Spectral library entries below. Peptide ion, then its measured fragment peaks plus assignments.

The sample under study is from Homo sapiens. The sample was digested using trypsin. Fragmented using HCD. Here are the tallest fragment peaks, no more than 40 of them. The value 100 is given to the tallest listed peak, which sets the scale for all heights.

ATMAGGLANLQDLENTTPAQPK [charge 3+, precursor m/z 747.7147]
101.072, Intensität 20 immonium Q
104.054, Intensität 32 immonium M
120.081, Intensität 17
129.103, Intensität 25 y1-H2O
130.087, Intensität 16 y1-NH3
136.076, Intensität 24
147.113, Intensität 27 y1
185.166, Intensität 28
186.124, Intensität 13
201.124, Intensität 14
226.156, Intensität 8 y2-H2O
228.133, Intensität 17 int(NL)
242.152, Intensität 8 int(LQ)
244.093, Intensität 17 int(QD)
244.166, Intensität 65 y2
286.121, Intensität 27 b3-H2O
297.156, Intensität 44 int(PAQ)
299.172, Intensität 16 int(LAN)
304.133, Intensität 17 b3
372.225, Intensität 23 y3
375.168, Intensität 8 b4
540.317, Intensität 100 y5
584.290, Intensität 14 b7-H2O
641.368, Intensität 33 y6
686.683, Intensität 23
695.403, Intensität 14
742.406, Intensität 23 y7
770.355, Intensität 8 b9-NH3
781.438, Intensität 34
787.379, Intensität 8 b9
816.952, Intensität 34
839.430, Intensität 8 y8-NH3
856.446, Intensität 46 y8
881.467, Intensität 14
900.460, Intensität 20 b10
945.980, Intensität 8
967.491, Intensität 11 y9-H2O
985.490, Intensität 21 y9
1143.564, Intensität 9 b12
1213.600, Intensität 14 y11
Match probability: 0.99